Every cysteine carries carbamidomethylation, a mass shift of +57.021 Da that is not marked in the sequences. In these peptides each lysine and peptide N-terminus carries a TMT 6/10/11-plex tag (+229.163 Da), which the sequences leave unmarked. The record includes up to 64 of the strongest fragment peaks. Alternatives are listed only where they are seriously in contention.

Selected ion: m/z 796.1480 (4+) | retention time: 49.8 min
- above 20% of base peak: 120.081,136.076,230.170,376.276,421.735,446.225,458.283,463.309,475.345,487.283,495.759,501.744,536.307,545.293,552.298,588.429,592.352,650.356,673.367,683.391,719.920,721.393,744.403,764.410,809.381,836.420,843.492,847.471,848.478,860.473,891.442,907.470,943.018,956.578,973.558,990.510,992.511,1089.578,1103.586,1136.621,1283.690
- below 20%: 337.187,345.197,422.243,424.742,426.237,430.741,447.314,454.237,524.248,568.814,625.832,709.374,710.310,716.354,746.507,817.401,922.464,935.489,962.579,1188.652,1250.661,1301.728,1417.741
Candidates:
* GGGSGGGGTQGAEEEPPPPLQAVLVADSFDR - 90%
Modified residues: only the fixed ones | Formula: C133[13C]4H214N37[15N]O49 | Intensity explained: 12% | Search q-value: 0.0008 | Source protein: Translation initiation factor eIF2B subunit epsilon (Eif2b5, Q64350) | Location: 19-49 | Measured neutral mass: 3180.563 Da
Ions assigned: imm(F) = 120.081, tag ion = 230.170, y4 = 524.248, b5 = 545.293, y6 = 710.310, b8 = 716.354, y14 2+ = 764.410, y7 = 809.381, b9 = 817.401, y8 = 922.464, y18 2+ = 990.510
Further peaks fit a co-eluting peptide: DIPFSAIYFPCYAHVK/3 at m/z 796.10, with y1 = 376.276, b2 = 458.283, y2 = 475.345, b6 = 860.473, b7 = 973.558, y7 = 1103.586, b8 = 1136.621, y8 = 1250.661, b9 = 1283.690

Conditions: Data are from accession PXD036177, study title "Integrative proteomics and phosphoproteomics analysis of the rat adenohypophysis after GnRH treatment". Source organism: Rattus norvegicus. The sample: material: adenohypophysis; multiplexed conditions: negative control and GnRH (gonadorelin) treated. Digestion protease: trypsin. Tandem mass spectra were obtained on Q Exactive HF by means of HCD fragmentation.